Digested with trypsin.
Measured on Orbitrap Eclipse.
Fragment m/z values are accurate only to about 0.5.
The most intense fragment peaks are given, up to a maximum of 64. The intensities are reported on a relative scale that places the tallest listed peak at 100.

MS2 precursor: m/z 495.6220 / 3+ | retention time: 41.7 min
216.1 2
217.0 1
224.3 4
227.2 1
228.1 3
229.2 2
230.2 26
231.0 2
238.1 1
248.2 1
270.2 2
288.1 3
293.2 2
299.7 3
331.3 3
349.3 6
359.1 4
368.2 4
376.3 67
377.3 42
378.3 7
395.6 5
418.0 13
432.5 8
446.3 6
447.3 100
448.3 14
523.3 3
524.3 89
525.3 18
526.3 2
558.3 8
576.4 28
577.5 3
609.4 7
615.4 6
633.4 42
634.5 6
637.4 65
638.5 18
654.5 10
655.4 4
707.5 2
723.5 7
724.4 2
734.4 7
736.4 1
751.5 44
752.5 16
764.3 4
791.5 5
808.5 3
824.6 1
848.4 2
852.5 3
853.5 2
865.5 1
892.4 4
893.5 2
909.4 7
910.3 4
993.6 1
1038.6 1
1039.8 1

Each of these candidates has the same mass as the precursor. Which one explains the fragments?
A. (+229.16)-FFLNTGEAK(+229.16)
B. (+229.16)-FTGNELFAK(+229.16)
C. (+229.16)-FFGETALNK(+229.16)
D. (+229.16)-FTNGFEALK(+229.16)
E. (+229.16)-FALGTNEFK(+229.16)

Option A. Matches (b and y ions) = 15 for A, 6 for B, 3 for C, 4 for D and 4 for E.

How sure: confident
Peak assignments:
447.3 y2
224.3 y2(2+)
576.4 y3
633.4 y4
734.4 y5
524.3 b2
637.4 b3
751.5 b4
852.5 b5
909.4 b6
1038.6 b7
558.3 y3-H2O
615.4 y4-H2O
418.0 b5-H2O(2+)
446.3 b6-H2O(2+)
349.3 a1
609.4 a3
376.3 y1 or b4(2+)
448.3 y2 iso1
525.3 b2 iso1
577.5 y3 iso1
634.5 y4 iso1
638.5 b3 iso1
752.5 b4 iso1
853.5 b5 iso1
910.3 b6 iso1